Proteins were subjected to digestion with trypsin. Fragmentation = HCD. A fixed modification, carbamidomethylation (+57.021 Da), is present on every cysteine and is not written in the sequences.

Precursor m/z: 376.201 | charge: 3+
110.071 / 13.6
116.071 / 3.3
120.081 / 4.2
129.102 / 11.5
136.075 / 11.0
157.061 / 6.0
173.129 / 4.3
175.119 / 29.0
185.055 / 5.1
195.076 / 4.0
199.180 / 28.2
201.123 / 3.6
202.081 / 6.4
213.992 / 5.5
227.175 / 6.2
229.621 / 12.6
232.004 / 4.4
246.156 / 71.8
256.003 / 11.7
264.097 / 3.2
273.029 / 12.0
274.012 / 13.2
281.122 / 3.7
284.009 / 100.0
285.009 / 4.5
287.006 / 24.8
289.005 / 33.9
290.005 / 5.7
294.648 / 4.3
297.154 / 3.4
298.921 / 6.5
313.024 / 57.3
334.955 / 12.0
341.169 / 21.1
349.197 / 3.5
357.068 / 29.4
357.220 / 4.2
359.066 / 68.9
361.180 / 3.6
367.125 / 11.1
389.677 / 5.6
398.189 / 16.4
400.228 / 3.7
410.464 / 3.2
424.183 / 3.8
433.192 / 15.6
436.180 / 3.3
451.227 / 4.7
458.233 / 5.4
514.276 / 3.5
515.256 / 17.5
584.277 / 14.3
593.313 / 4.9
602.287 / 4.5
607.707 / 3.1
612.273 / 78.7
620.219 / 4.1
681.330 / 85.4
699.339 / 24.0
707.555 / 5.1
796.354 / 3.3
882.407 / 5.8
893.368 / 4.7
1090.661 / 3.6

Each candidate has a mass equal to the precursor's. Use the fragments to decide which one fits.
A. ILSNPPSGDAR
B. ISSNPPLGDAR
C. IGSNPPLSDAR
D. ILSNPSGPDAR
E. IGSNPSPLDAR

D
Tally of matched b and y ions: 6 for A, 4 for B, 3 for C, 9 for D and 3 for E.

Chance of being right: 99%
Identified fragments: 175.119 -> y(1); 199.180 -> a(2); 227.175 -> b(2); 229.621 -> y(4)^2; 246.156 -> y(2); 341.169 -> y(7)-H2O^2; 361.180 -> y(3); 398.189 -> y(8)-H2O^2; 458.233 -> y(4); 515.256 -> y(5); 584.277 -> y(6)-H2O; 602.287 -> y(6); 681.330 -> y(7)-H2O; 699.339 -> y(7); 796.354 -> y(8)-NH3; 882.407 -> y(9)-H2O